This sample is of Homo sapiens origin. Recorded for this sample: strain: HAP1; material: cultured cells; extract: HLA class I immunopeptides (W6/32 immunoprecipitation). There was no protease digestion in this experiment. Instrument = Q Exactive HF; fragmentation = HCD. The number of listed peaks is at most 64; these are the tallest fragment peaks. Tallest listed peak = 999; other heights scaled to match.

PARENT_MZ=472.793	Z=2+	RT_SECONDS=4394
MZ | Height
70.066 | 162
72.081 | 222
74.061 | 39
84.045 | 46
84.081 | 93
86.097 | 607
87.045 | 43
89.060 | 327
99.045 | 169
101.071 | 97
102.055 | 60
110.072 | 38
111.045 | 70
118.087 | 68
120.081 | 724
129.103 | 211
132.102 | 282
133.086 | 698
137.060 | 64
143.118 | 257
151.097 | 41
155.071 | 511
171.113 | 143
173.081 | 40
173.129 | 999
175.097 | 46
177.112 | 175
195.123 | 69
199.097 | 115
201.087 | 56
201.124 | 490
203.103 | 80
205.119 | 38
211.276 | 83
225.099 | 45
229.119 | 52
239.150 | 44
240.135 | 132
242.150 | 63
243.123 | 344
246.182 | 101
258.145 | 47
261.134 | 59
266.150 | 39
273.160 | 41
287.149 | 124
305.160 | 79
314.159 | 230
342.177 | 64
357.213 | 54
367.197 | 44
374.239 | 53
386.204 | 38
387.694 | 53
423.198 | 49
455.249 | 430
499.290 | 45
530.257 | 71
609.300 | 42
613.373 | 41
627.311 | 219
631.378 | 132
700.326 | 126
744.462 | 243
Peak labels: 118.087 y1, 246.182 y2, 374.239 y3, 631.378 y6, 744.462 y7, 201.124 b2, 357.213 y3-NH3, 613.373 y6-H2O, 74.061 a1, 173.129 a2, 240.135 internal LGS-H2O, 258.145 internal LGS, 386.204 internal GSLQ, 72.081 imm. V, 84.045 imm. Q-NH3, 84.081 imm. K-NH3, 86.097 imm. L/I, 101.071 imm. Q
Likeliest peptide: TVLGSLQKV
Probability correct: 80%
Other possibilities: TVLIGSKQV (confidence 15%)
Another sequence also explains some of the peaks.
Measured neutral mass: 943.571 Da